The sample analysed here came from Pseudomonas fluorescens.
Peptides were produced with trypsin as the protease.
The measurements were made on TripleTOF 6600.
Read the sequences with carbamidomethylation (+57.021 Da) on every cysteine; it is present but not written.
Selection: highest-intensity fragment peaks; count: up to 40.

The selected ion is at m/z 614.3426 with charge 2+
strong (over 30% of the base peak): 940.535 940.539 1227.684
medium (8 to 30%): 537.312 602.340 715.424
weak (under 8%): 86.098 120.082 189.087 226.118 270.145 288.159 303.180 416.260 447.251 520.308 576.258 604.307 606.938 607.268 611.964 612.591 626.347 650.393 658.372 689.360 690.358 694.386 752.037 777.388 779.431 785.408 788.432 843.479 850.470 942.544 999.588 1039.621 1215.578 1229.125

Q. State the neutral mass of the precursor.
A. Neutral mass = 2 × (m/z − 1.00728) = 1226.671 Da.

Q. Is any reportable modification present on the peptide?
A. No, none to report.

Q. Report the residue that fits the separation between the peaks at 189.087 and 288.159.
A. Measured gap 99.072 versus residue mass 99.068: a match to valine (V).

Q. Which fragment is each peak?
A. y3 +GAR (303.180), y4 +I (416.260), y5 +W (602.340), y6 +I (715.424), y7 +Q (843.479), y8 +P (940.535), y9 +V (1039.621), y9^2 (520.308), b2 +TS (189.087), b3 +V (288.159), b6 +PQI (626.347), b3-18 (270.145), parent (1227.684), internal PQ (226.118), Imm-L/I (86.098)

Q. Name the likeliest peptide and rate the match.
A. TSVPQIWIGAR (high)

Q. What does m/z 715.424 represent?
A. What appears at m/z 715.424 is y6, namely the last 6 residues (IWIGAR), charge 1+.